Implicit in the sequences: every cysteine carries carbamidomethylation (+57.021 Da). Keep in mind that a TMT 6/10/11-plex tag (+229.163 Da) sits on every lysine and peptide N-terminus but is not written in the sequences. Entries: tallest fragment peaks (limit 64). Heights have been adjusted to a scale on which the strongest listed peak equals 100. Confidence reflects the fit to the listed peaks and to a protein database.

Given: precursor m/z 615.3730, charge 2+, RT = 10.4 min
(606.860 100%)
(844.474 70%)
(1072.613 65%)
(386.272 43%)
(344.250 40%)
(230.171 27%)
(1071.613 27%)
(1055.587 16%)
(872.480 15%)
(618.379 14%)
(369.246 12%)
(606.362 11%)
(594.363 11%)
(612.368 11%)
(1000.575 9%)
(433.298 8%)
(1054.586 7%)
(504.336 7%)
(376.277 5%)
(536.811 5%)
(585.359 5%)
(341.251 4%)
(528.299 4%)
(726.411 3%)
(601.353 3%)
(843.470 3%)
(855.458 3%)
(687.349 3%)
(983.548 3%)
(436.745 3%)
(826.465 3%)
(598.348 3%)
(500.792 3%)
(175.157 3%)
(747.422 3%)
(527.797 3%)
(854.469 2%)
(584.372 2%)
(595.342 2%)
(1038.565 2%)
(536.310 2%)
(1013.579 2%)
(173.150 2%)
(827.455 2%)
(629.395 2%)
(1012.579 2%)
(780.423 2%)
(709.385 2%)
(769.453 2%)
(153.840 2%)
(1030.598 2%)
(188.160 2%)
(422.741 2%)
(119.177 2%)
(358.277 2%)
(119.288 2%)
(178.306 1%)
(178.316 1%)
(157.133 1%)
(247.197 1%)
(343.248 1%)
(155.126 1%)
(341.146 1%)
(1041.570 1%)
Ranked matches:
  RPENAGK 0.99
Chemical formula: C47[13C]8H94N14[15N]2O15
Monoisotopic mass: 1228.7294 Da
Share of listed intensity explained: 56%
Cleavages seen: 6 of 6
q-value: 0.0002
Observed mass: 1228.731 Da
Order taken from the database: none
Ion assignments: 230.171 [whole tag], 341.146 [int(PEN)], 358.277 [a(1)], 376.277 [y(1)], 386.272 [b(1)], 422.741 [y(6)++], 433.298 [y(2)], 504.336 [y(3)], 584.372 [a(3)], 594.363 [b(3)-H2O], 595.342 [b(3)-NH3], 601.353 [y(4)-NH3], 606.362 [p-H2O++], 606.860 [p-NH3++], 612.368 [b(3)], 618.379 [y(4)], 709.385 [b(4)-NH3], 726.411 [b(4)], 747.422 [y(5)], 780.423 [b(5)-NH3], 826.465 [y(6)-H2O], 827.455 [y(6)-NH3], 844.474 [y(6)], 854.469 [b(6)]

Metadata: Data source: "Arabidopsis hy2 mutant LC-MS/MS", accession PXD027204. The sample was sourced from Arabidopsis thaliana. The study asks how the phytochromobilin synthase gene HY2 takes part in the salt stress response of Arabidopsis. Seedlings of wild type (Col-4) and the hy2 mutant were treated with 200 mM NaCl or water (mock) for 5 h. Proteins were compared by TMT6-labelled quantitative proteomics with peptide pre-fractionation. Sample conditions: strain: Col-4; material: seedlings; genotype: wild type; medium: half-strength Murashige and Skoog, 1% sucrose, agar; fraction: 5. Cleavage enzyme: trypsin. Instrument: Orbitrap Fusion Lumos; fragmentation: HCD.